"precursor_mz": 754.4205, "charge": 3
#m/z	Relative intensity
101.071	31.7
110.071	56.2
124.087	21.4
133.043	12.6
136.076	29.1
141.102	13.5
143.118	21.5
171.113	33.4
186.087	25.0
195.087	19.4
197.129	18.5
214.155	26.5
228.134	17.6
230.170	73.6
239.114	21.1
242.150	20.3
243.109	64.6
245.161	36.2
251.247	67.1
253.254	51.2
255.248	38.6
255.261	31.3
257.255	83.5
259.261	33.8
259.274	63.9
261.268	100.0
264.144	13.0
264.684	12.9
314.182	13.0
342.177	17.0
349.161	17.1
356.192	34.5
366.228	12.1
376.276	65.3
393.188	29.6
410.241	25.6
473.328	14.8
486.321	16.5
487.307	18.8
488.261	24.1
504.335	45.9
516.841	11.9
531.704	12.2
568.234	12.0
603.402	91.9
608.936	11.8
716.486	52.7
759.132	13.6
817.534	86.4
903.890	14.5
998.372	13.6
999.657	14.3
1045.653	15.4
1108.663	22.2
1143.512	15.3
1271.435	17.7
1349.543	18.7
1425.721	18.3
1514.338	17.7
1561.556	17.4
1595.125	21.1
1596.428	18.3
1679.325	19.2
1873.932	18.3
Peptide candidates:
1) IGGQVIQLDGGDPGHTIVQK[TMT6plex]	90%
Modifications: a TMT 6/10/11-plex tag on K20 | Calculated mass: 2260.2378 Da | Bonds covered: 9 of 19 | Order not shown by the fragments: I1-G2, V5-D12, P13-H15
Peaks accounted for:
603.402  y3
817.534  y5
230.170  tag ion
376.276  y1
243.109  int(GGQ)
110.071  Imm-H
716.486  y4
504.335  y2
356.192  b4
171.113  b2
101.071  Imm-Q
393.188  int(PGHT)
1108.663  y8
143.118  a2
487.307  y2-NH3
228.134  b3
342.177  int(GGQV)
486.321  y2-H2O

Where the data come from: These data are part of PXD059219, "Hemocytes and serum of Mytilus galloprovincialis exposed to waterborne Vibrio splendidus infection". The sample was sourced from Mytilus galloprovincialis. Experimental condition: run type: fraction series; material: hemocytes; tmt mix: 5 control and 5 Vibrio splendidus infected pools; fraction: high pH fraction 3. The enzyme used for digestion was trypsin. Recorded on LTQ Orbitrap Elite.